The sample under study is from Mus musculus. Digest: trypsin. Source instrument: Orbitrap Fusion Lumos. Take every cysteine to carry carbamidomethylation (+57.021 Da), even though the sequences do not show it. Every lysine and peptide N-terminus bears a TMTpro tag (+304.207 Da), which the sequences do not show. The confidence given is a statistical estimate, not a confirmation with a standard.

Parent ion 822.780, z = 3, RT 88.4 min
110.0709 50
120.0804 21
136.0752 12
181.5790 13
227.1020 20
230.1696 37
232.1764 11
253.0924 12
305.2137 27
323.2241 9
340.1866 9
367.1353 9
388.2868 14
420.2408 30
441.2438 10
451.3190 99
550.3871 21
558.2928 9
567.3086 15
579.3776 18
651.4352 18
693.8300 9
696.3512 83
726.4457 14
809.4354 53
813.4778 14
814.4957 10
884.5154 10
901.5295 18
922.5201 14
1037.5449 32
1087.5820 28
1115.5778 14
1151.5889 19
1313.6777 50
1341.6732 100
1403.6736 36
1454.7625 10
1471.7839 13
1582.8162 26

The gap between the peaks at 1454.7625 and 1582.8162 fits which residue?
Gap: 128.0537 | Match: glutamine (Q) | Residue mass: 128.0586

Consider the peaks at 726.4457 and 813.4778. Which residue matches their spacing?
The interval measures 87.0321 and matches serine (S), residue mass 87.0320.

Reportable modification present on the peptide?
The answer is no.

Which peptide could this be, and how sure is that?
  RFGSEFSPELQASFQK (99%)

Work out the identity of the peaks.
mz,ion
120.0804,immonium F
305.2137,whole tag
340.1866,PEL internal
441.2438,b5++
451.3190,y1
558.2928,b7++
579.3776,y2
726.4457,y3
813.4778,y4
884.5154,y5
1087.5820,a7
1115.5778,b7
1313.6777,a9
1341.6732,b9
1454.7625,b10
1582.8162,b11
Another precursor seems to contribute: DFEIIDNHDYSYTVK, 3+, precursor 823.09. Ions: y2 550.3871, b2 567.3086, y3 651.4352, b3 696.3512, b4 809.4354, y4 814.4957, y5 901.5295, b5 922.5201, b6 1037.5449, b7 1151.5889, b9 1403.6736